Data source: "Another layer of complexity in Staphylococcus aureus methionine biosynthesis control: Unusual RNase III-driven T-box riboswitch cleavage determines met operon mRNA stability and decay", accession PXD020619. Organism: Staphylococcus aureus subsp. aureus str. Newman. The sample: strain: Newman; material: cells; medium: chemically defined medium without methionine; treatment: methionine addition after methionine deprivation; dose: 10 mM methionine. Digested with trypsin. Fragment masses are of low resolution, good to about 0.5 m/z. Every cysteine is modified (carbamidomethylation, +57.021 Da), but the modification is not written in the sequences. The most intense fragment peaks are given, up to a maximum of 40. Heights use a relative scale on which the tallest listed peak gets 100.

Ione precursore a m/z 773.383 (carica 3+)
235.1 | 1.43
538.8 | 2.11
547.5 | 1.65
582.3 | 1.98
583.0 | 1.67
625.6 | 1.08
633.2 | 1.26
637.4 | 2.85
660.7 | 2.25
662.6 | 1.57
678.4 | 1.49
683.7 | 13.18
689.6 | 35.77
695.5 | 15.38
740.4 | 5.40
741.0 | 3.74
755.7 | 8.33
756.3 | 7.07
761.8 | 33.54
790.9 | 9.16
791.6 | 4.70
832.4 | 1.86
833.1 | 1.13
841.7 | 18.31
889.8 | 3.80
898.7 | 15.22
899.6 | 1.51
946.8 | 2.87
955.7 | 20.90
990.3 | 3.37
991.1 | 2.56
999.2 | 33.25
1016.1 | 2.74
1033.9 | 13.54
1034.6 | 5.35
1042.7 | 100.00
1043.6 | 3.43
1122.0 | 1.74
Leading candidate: SFSSNNTTTNTSSNNVDILK(+8)R(+10), 99%
Mods: a heavy SILAC label on K20 and a heavy SILAC label on R21
Formula: C81[13C]12H154N24[15N]6O38
Monoisotopic mass: 2317.1265 Da
Intensity explained: 79%
Bonds covered: 9 of 20
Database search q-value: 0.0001
From protein: Cell cycle protein GpsB (gpsB, A6QGZ6)
Organism: Staphylococcus aureus
Annotation:
b(2)	235.1
y(9)^2	538.8
y(12)^2 or y(19)-18^3	689.6
y(19)^3	695.5
y(13)^2	740.4
y(6)	761.8
y(14)^2	790.9
y(15)^2	841.7
y(16)^2	898.7
y(17)^2	955.7
y(18)^2	999.2
y(19)-18^2 or y(19)-17^2	1033.9
y(19)^2	1042.7